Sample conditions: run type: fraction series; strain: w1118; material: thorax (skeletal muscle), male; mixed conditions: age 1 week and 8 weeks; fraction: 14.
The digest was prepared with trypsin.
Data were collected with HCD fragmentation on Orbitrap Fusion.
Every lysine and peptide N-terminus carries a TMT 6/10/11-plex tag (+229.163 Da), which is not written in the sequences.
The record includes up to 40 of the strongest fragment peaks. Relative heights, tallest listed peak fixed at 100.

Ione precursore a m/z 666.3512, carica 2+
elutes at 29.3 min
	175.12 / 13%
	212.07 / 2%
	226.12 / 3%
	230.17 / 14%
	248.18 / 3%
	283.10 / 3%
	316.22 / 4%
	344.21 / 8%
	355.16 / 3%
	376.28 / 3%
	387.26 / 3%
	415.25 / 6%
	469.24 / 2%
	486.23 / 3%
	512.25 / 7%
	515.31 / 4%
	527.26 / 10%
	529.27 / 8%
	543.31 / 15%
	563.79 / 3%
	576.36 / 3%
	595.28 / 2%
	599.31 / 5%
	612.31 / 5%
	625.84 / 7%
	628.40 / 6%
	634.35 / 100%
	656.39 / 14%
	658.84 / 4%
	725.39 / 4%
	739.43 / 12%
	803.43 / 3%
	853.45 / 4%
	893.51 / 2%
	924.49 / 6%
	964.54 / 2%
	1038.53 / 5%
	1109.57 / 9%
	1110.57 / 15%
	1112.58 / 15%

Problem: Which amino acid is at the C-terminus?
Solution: Arginine, R.

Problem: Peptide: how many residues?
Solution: Its length is 10 residues.

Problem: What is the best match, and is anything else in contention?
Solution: NAQLM(ox)PGAER, probability 99%

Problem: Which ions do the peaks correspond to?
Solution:
  175.12 y1
  529.27 y5
  344.21 b1
  415.25 b2
  543.31 b3
  656.39 b4
  803.43 b5
  512.25 y5-NH3
  612.31 y6-CH4SO
  725.39 y7-CH4SO
  853.45 y8-CH4SO
  924.49 y9-CH4SO
  486.23 y9-NH3++
  739.43 b5-CH4SO
  893.51 b7-CH4SO
  964.54 b8-CH4SO
  316.22 a1
  387.26 a2
  515.31 a3
  628.40 a4
  634.35 precursor-CH4SO++
  226.12 internal-PGA
  355.16 internal-PGAE
  230.17 whole tag

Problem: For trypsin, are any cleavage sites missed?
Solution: Count: 0.

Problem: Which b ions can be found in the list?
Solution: b1, b2, b3, b4 and b5.

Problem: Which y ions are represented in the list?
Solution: y1 and y5.